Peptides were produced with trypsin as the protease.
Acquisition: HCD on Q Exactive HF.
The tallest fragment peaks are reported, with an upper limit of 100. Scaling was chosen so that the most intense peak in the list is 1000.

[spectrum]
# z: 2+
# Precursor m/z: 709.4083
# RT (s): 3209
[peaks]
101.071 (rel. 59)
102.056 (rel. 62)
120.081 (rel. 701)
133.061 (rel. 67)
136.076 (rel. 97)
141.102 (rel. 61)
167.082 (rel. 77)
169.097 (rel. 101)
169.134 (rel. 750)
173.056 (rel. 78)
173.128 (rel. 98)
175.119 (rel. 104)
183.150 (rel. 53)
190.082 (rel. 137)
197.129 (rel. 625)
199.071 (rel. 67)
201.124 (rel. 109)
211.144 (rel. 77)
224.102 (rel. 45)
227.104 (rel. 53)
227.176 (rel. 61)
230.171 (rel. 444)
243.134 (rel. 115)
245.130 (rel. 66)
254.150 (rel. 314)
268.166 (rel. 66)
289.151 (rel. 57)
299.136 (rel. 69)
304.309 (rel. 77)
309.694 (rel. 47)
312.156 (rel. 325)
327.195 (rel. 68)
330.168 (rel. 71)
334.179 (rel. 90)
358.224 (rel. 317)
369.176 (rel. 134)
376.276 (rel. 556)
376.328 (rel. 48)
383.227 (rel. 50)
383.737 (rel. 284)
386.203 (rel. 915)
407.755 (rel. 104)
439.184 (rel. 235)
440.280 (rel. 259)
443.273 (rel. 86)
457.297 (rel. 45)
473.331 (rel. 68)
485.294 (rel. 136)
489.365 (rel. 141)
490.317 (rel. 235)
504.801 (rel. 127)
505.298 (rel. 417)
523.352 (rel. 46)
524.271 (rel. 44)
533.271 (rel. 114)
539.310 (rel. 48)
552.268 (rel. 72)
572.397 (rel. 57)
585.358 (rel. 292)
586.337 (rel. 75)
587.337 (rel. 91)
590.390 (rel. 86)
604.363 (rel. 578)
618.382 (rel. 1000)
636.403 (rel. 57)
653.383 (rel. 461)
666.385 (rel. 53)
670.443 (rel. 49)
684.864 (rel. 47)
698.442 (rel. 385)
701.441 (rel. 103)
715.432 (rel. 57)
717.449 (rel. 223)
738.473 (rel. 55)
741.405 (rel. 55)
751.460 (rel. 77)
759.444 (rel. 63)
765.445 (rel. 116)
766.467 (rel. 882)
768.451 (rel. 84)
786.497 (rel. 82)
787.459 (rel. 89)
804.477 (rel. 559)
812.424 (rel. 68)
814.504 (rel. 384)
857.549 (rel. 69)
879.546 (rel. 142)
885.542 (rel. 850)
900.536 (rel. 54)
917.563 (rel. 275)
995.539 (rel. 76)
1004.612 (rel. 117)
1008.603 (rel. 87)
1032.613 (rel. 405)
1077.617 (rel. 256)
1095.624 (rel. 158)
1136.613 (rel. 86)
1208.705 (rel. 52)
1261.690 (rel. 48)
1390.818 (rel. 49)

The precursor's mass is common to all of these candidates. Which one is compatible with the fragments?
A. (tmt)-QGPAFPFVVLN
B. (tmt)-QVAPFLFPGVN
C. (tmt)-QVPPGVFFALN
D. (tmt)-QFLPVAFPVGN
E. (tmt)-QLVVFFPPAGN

Option D. Counting the matched b and y ions gives 2 for A, 8 for B, 3 for C, 11 for D and 3 for E.

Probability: 99%
Annotation: 133.061 -> y1 | 190.082 -> y2 | 289.151 -> y3 | 386.203 -> y4 | 533.271 -> y5 | 505.298 -> b2 | 618.382 -> b3 | 715.432 -> b4 | 814.504 -> b5 | 885.542 -> b6 | 1032.613 -> b7 | 173.056 -> y2-NH3 | 369.176 -> y4-NH3 | 590.390 -> a3 | 857.549 -> a6 | 1004.612 -> a7 | 254.150 -> internal PVG | 268.166 -> internal PVA | 101.071 -> Imm-Q | 120.081 -> Imm-F | 230.171 -> intact tag